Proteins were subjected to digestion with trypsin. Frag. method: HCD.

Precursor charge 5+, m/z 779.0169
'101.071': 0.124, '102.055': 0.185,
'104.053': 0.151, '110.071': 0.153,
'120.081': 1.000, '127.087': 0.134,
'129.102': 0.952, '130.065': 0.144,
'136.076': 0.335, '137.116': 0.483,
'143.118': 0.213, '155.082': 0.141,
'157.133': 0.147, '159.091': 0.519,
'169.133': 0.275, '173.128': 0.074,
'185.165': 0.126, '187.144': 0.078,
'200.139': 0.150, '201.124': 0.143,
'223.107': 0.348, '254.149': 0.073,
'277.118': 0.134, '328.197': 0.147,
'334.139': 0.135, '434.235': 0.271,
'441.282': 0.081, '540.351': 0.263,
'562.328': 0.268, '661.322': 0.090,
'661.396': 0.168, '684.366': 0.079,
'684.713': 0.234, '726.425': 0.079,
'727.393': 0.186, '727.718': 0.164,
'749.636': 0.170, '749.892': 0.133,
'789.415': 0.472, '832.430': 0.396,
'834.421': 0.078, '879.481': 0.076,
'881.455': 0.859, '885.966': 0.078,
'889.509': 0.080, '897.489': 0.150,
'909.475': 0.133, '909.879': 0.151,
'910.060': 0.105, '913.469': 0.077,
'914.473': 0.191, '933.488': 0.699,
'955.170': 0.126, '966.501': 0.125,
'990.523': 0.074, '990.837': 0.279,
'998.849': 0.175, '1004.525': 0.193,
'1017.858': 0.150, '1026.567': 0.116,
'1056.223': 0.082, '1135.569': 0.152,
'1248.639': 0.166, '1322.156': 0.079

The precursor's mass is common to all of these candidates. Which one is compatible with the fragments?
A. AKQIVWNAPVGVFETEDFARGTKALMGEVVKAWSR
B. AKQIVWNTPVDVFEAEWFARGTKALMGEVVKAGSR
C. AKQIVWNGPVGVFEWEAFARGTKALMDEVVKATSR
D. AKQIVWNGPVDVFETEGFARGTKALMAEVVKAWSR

Answer: C (AKQIVWNGPVGVFEWEAFARGTKALMDEVVKATSR). Series b and y, matched ions: 6 for A, 8 for B, 24 for C and 10 for D.

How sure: 99%
Marked peaks: 101.071 -> imm Q, 102.055 -> imm E, 104.053 -> imm M, 120.081 -> imm F, 127.087 -> GP-CO internal, 155.082 -> GP internal, 159.091 -> imm W, 200.139 -> b2, 254.149 -> GPV internal, 277.118 -> FE internal, 328.197 -> b3, 434.235 -> y4, 441.282 -> b4, 540.351 -> b5, 562.328 -> y5, 661.396 -> y6, 684.366 -> y19(3+), 726.425 -> b6, 727.393 -> y20(3+), 789.415 -> y21(3+), 832.430 -> y22(3+), 879.481 -> b8-H2O, 881.455 -> y23(3+), 889.509 -> y8, 897.489 -> b8, 914.473 -> y24(3+), 933.488 -> y25(3+), 966.501 -> y26(3+), 990.523 -> y18(2+), 998.849 -> y27(3+), 1004.525 -> y9, 1017.858 -> y28(3+), 1135.569 -> y10, 1248.639 -> y11